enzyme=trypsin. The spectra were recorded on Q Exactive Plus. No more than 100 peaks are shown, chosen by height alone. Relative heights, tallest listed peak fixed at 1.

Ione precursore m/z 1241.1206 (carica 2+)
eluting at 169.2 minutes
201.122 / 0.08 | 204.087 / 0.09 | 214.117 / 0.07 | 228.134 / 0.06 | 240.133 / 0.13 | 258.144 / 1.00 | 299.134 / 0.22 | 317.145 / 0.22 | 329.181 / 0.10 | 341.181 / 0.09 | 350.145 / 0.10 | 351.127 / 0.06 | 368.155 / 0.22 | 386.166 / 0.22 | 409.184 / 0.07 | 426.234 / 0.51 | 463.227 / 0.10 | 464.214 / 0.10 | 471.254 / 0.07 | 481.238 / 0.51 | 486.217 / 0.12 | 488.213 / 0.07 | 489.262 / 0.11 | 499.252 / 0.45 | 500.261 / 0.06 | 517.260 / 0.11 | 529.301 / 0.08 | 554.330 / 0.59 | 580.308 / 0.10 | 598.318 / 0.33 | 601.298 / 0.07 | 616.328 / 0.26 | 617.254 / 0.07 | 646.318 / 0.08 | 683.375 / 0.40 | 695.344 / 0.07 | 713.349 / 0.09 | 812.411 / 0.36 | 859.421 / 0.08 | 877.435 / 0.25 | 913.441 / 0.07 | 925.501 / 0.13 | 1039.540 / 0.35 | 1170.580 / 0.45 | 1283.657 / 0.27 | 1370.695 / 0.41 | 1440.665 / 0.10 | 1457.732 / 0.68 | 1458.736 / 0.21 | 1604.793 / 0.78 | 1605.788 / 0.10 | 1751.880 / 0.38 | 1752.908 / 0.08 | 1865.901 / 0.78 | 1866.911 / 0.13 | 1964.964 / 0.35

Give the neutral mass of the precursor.
In daltons, 2480.227, from (m/z − 1.00728) × 2.

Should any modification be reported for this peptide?
No, none.

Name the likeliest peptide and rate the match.
1. SAGTSLVNFFSSLMNLEEKPAPAA [99%]

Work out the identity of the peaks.
internal SL 201.122, internal VN 214.117, internal NL 228.134, y3-H2O 240.133, y3 258.144, b4-H2O 299.134, b4 317.145, y4 329.181, b5-H2O 386.166, internal NFF 409.184, y5 426.234, internal NLEE 486.217, internal MNLE 488.213, a6 489.262, b6-H2O 499.252, b6 517.260, y6 554.330, b7-H2O 598.318, b7 616.328, y7 683.375, b8-NH3 713.349, y8 812.411, b9-H2O 859.421, b9 877.435, y9 925.501, y10 1039.540, y11 1170.580, y12 1283.657, y13 1370.695, y14 1457.732, y14 iso1 1458.736, y15 1604.793, y15 iso1 1605.788, y17 1865.901, y17 iso1 1866.911, y18 1964.964

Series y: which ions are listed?
y3, y4, y5, y6, y7, y8, y9, y10, y11, y12, y13, y14, y15, y17 and y18.

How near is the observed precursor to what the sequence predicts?
Since the calculated m/z is 1241.1201, the error works out to +0.4 ppm.